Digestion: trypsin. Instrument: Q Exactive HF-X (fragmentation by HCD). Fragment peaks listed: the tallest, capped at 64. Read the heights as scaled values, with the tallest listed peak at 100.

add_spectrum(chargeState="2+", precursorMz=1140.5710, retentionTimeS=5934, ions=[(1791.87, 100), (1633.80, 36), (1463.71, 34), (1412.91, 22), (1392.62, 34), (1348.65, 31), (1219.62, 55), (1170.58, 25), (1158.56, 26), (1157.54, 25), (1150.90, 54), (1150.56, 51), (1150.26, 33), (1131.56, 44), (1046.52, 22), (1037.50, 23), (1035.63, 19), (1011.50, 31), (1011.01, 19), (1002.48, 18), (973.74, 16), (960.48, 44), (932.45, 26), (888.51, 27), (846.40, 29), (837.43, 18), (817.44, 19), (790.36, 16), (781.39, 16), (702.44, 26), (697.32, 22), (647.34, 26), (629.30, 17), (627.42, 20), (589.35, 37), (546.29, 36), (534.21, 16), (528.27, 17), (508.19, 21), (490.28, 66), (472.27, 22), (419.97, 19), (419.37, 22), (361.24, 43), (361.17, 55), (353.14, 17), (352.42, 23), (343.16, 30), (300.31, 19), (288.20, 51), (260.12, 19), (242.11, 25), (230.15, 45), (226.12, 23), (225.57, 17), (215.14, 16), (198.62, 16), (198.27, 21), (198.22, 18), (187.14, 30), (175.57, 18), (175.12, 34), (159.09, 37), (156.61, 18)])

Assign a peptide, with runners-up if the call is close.
TSATKGTGLDEAMEWLVETLK (99%)

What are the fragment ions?
* 1791.87 = y16
* 490.28 = y4
* 1219.62 = y10
* 361.17 = b4
* 230.15 = internal-TK
* 1131.56 = precursor-H2O^2+
* 960.48 = y17^2+
* 361.24 = y3
* 159.09 = W immonium
* 589.35 = y5
* 546.29 = b6
* 1633.80 = y14
* 1392.62 = b14
* 1463.71 = y12
* 1011.50 = y18^2+ iso1
* 1348.65 = y11
* 343.16 = b4-H2O
* 187.14 = internal-TL-CO
* 846.40 = b16^2+
* 888.51 = y7
* 702.44 = y6
* 932.45 = b10
* 647.34 = b7
* 242.11 = b3-H2O
* 1046.52 = y19^2+
* 472.27 = y4-H2O
* 1011.01 = y18^2+
* 260.12 = b3
* 817.44 = b9
* 1002.48 = b19-NH3^2+
* 528.27 = b6-H2O
* 215.14 = internal-TL